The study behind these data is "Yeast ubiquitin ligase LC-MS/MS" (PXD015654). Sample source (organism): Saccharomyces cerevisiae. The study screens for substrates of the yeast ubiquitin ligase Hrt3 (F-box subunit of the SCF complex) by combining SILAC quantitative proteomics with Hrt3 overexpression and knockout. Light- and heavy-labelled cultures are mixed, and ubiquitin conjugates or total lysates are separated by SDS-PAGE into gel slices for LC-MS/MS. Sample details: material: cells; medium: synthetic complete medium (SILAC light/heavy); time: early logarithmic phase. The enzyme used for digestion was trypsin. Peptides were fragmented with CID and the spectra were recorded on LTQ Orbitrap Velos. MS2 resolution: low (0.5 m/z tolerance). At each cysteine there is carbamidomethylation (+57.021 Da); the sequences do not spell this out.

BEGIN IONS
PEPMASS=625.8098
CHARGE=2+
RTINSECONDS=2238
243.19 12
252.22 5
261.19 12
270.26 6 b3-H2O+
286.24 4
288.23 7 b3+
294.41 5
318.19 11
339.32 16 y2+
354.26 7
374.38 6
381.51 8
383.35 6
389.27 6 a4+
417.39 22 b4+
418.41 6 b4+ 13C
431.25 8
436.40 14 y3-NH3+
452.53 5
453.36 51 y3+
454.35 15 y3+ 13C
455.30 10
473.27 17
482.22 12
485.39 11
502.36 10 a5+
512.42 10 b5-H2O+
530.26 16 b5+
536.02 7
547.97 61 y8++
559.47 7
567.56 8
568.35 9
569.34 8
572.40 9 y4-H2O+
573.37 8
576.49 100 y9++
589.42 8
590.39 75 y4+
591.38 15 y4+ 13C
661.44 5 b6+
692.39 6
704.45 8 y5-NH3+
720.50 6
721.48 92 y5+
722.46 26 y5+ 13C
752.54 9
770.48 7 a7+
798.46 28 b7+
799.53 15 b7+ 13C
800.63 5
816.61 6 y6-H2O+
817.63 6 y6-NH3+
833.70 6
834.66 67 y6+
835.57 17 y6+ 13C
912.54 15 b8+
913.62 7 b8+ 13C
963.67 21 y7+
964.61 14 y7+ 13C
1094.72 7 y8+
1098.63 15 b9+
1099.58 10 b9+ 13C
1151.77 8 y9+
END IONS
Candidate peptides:
1. VGMELMHNWK[+6.0201] - 0.99
Mods: a heavy SILAC label on K10; Calculated mass: 1249.6043 Da; Error: +0.6 ppm; Backbone bonds with an ion: 9 of 9; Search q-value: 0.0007; Residues whose order the peaks leave open: none